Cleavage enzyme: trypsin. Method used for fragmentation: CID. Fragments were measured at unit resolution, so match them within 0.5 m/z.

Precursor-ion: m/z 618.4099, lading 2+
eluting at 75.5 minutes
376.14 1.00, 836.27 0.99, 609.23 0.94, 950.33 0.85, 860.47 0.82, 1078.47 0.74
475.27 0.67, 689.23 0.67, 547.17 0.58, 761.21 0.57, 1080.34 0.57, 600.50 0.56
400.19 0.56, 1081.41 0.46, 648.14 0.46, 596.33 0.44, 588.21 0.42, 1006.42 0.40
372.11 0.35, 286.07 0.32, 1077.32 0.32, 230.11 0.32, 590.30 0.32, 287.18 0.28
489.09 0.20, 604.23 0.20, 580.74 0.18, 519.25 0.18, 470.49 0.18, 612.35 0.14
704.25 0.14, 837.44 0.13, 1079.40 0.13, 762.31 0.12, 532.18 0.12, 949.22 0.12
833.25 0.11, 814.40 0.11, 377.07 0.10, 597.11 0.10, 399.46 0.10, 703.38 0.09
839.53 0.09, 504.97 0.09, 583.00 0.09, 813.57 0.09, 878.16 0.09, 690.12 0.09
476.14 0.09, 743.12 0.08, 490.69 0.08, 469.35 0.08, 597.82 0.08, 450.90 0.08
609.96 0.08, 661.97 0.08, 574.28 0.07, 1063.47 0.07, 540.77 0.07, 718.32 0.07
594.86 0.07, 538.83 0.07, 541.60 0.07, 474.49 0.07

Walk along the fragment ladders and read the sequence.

Precursor neutral mass is 1234.805 Da (m/z 618.4099, charge state 2+).

In the y series, reading runs from the C-terminus and begins at water plus a proton (19.018):
y1 376.14: +357.12 = K(+229.16)
y2 475.27: +99.13 = V
y3 588.21: +112.94 = L/I
y4 689.23: +101.02 = T
y5 836.27: +147.04 = F
Intact peptide (MH+) less the final y ion: 399.54 = possibly A + V, or G + L/I, after taking off the terminal +229.16

b series | from N-terminus | start H+ (1.007):
b2 400.19: +399.18 = possibly A + V, or G + L/I, after taking off the terminal +229.16
b3 547.17: +146.98 = F
b4 648.14: +100.97 = T
b5 761.21: +113.07 = L/I
b6 860.47: +99.26 = V
Remaining mass between the last b ion and MH+ - H2O: 357.33 = K(+229.16)

Result: (399.18 Da)FTLVK(tmt), incomplete where a mass is shown. I and L are not distinguished.

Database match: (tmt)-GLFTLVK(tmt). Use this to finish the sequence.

399.18 Da is (tmt)-GL, whose residues add up to 399.268.
Its calculated mass is 1234.805 Da, and the precursor gives 1234.805.

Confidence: near certain, 99%
Peaks accounted for: 372.11 a2 | 376.14 y1 | 377.07 y1 isotope | 400.19 b2 | 475.27 y2 | 476.14 y2 isotope | 519.25 a3 | 547.17 b3 | 588.21 y3 | 609.23 p-18^2 | 648.14 b4 | 689.23 y4 | 690.12 y4 isotope | 761.21 b5 | 762.31 b5 isotope | 836.27 y5 | 837.44 y5 isotope | 860.47 b6